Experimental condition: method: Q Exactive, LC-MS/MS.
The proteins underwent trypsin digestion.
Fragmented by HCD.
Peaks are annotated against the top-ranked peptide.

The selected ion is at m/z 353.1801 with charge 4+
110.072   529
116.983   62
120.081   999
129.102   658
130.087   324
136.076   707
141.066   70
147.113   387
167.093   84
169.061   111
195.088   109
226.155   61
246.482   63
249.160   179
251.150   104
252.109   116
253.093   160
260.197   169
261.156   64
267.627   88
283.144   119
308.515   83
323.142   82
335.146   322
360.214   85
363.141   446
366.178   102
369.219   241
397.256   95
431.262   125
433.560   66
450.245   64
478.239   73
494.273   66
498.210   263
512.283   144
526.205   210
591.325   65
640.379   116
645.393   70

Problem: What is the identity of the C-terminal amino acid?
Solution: Lysine, i.e. K.

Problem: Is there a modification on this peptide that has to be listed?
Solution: Yes, specifically cyclisation to pyroglutamate on the N-terminus.

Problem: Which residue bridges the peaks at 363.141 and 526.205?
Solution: Measured gap 163.064 versus residue mass 163.063: a match to tyrosine (Y).

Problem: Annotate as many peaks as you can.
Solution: y(1) (147.113) | y(2) (260.197) | y(3) (397.256) | y(4) (512.283) | y(5) (640.379) | y(6)++ (369.219) | y(6)+++ (246.482) | y(11)+++ (433.560) | b(2) (169.061) | b(4) (363.141) | b(5) (526.205) | y(1)-H2O (129.102) | y(1)-NH3 (130.087) | y(4)-H2O (494.273) | y(6)-H2O++ (360.214) | a(2) (141.066) | a(4) (335.146) | a(5) (498.210) | internal-GH-CO (167.093) | internal-GH (195.088) | internal-PK (226.155) | internal-HL (251.150) | internal-GGH (252.109) | internal-DH (253.093) | internal-DHL (366.178) | internal-PKDH (478.239) | internal-PKDHL (591.325) | imm(H) (110.072) | imm(F) (120.081) | imm(Y) (136.076)

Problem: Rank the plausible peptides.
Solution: (pyro)-QGGHYFPKDHLK, probability 0.99